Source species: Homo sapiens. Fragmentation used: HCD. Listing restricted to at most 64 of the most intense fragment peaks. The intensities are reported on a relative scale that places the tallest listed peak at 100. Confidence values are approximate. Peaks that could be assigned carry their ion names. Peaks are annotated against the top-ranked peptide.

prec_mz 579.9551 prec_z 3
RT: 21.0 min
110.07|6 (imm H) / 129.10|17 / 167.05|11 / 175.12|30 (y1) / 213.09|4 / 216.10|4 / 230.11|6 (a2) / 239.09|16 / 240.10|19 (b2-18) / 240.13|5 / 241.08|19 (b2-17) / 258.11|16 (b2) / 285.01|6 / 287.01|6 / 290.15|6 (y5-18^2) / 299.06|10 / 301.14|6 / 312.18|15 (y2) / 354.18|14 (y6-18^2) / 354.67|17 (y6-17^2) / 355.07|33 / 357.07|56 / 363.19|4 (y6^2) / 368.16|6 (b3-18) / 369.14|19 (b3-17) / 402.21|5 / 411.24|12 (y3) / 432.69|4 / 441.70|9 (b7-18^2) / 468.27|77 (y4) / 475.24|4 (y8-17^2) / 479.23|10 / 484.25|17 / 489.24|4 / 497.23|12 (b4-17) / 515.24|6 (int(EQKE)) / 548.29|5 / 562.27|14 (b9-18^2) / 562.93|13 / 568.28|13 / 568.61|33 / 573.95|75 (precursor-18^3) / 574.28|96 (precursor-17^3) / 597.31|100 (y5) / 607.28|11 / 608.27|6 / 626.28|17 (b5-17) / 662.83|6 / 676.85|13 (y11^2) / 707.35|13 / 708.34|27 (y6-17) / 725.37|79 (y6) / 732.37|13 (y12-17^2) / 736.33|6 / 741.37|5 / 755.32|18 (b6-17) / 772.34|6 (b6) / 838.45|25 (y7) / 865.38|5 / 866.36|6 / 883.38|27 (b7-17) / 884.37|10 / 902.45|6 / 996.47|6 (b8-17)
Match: QEQKEEQLQEGVHR - 0.99
PTMs: none | Chemical formula: C71H116N24O27 | Calculated mass: 1736.8442 Da | Precursor error: -0.4 ppm | Observed mass: 1736.843 Da